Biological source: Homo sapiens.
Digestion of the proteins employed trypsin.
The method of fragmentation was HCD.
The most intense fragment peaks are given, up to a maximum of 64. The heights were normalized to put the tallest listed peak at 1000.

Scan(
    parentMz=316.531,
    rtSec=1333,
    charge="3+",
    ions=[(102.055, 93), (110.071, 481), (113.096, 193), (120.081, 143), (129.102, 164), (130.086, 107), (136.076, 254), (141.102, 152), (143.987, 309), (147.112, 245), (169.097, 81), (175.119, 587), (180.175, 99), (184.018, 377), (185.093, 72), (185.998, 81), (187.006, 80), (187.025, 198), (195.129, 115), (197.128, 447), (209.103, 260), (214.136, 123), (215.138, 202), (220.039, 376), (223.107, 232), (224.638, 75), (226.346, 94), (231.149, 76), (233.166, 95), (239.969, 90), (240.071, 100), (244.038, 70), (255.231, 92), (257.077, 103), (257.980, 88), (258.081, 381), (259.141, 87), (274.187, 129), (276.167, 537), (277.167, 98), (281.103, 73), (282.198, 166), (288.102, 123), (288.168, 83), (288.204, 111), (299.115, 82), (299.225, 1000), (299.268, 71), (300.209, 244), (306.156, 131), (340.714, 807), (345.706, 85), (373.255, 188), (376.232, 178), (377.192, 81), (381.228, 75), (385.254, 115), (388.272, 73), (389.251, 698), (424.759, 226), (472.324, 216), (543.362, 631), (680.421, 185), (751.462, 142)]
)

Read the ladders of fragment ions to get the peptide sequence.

From precursor m/z 316.531 and charge 3+, the neutral mass comes to 946.571 Da.

For the y series, read from the C-terminus and start from water plus a proton (19.018):
y1 175.119: +156.101 = R
y2 274.187: +99.068 = V
y3 373.255: +99.068 = V
y4 472.324: +99.069 = V
y5 543.362: +71.038 = A
y6 680.421: +137.059 = H
y7 751.462: +71.041 = A
Spacing between the final y ion and MH+: 196.12 = possibly P + V (order not shown)

These singly charged ions give only part of the sequence: (196.12 Da)AHAVVVR.

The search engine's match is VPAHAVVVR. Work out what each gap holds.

VP accounts for the 196.12 gap (calc. 196.121).
Its calculated mass is 946.571 Da, and the precursor gives 946.571.

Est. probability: 99%
Assignments: 110.071 = H immonium | 175.119 = y1 | 197.128 = b2 | 274.187 = y2 | 288.168 = b6++ | 306.156 = internal PAH | 340.714 = y6++ | 373.255 = y3 | 376.232 = y7++ | 377.192 = internal PAHA | 424.759 = y8++ | 472.324 = y4 | 543.362 = y5 | 680.421 = y6 | 751.462 = y7